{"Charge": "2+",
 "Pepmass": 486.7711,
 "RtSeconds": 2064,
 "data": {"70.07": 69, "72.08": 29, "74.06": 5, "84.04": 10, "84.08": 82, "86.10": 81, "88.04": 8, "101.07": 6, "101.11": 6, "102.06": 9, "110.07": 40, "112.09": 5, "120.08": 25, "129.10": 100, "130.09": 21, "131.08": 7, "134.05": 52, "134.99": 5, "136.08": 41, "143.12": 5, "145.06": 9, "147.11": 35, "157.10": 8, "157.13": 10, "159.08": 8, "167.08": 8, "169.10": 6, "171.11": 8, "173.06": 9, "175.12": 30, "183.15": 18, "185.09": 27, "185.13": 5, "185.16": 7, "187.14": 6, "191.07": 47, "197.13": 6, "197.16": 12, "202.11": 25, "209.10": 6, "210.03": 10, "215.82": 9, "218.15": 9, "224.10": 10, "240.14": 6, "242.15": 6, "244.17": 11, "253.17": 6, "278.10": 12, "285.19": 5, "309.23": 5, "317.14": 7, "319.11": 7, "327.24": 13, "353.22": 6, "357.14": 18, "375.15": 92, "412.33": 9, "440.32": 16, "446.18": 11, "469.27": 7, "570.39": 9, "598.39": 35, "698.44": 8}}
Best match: KVVISAPSGD
How sure: very strong, 99%
Formula: C42H73N11O15 | Calculated monoisotopic mass: 971.5288 Da | Precursor mass error: -1.1 ppm | Bonds covered: 7 of 9 | Measured neutral mass: 971.528 Da
Labelled peaks: 70.07 immonium P, 72.08 immonium V, 84.08 immonium K-NH3, 86.10 immonium L/I, 88.04 immonium D, 101.11 a1, 131.08 internal SA-CO, 134.05 y1, 145.06 internal SG, 157.10 internal PS-CO, 159.08 internal SA, 167.08 internal PS-H2O, 169.10 internal AP, 173.06 y2-H2O, 185.09 internal PS, 191.07 y2, 278.10 y3, 309.23 b3-H2O, 327.24 b3, 357.14 y4-H2O, 375.15 y4, 412.33 a4, 440.32 b4, 446.18 y5, 570.39 a6, 598.39 b6

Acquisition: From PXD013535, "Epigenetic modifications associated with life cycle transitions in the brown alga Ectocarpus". The material is from Ectocarpus siliculosus. The sample: strain: Ec32; material: histones from isolated nuclei; extract: acid-extracted histones, SDS-PAGE gel band, protease digest. Protease: trypsin. Instrument and fragmentation method: Q Exactive HF-X, HCD.